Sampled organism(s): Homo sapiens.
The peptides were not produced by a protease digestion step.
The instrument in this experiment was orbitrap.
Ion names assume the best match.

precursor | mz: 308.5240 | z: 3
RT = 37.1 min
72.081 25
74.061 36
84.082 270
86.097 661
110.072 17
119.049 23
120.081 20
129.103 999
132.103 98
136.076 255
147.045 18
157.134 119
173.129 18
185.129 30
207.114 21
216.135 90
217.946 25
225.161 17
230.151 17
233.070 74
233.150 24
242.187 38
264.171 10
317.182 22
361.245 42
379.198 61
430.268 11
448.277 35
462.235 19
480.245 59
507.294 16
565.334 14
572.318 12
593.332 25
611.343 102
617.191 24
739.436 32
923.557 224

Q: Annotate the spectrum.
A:
132.103	y1
233.150	y2
361.245	y3
448.277	y4
611.343	y5
739.436	y6
185.129	b2
430.268	y4-H2O
593.332	y5-H2O
157.134	a2
923.557	precursor
317.182	internal SKT
379.198	internal KYS
480.245	internal YSKT
507.294	internal KYSK
74.061	T immonium
84.082	K-NH3 immonium
86.097	L/I immonium
136.076	Y immonium

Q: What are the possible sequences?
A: ALKYSKTL
Reliability: 99%
Other contenders: none close

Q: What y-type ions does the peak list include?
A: y1, y2, y3, y4, y5 and y6.

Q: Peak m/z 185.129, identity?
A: The identity of the m/z 185.129 peak is b2: the first 2 residues (AL), charge 1+.